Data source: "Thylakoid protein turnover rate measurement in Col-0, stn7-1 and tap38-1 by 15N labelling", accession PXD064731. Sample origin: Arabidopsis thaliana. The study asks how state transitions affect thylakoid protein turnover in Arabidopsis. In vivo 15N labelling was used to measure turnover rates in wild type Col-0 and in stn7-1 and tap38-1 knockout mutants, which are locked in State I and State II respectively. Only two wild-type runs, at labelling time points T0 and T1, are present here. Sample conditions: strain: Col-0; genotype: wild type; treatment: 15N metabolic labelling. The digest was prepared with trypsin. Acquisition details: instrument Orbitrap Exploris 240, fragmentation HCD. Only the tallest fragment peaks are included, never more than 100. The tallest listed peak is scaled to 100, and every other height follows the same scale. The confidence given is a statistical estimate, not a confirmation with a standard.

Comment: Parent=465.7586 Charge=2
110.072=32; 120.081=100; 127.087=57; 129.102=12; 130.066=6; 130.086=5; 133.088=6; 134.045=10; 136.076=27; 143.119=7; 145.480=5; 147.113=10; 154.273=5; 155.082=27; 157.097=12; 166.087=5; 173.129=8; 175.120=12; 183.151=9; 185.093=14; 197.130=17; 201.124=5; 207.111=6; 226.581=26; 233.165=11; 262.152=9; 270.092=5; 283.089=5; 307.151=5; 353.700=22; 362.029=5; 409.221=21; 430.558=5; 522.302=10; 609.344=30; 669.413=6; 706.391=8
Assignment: [-17.0265]-QLPSIFSR, 99%
Theoretical neutral mass: 929.4971 Da
Mass error: +6.0 ppm
Matched intensity: 48%
Cleavages seen: 5 of 7
Observed mass: 929.503 Da
Stretches of unproven order: Q1-L2, S4-I5
Labelled peaks: 120.081 = immonium F, 157.097 = int. PS-CO, 173.129 = int. SI-CO, 175.120 = y1, 185.093 = int. PS, 197.130 = a2, 201.124 = int. SI, 207.111 = b2-H2O, 262.152 = y2, 353.700 = y6²⁺, 409.221 = y3, 522.302 = b5, 609.344 = y5, 706.391 = y6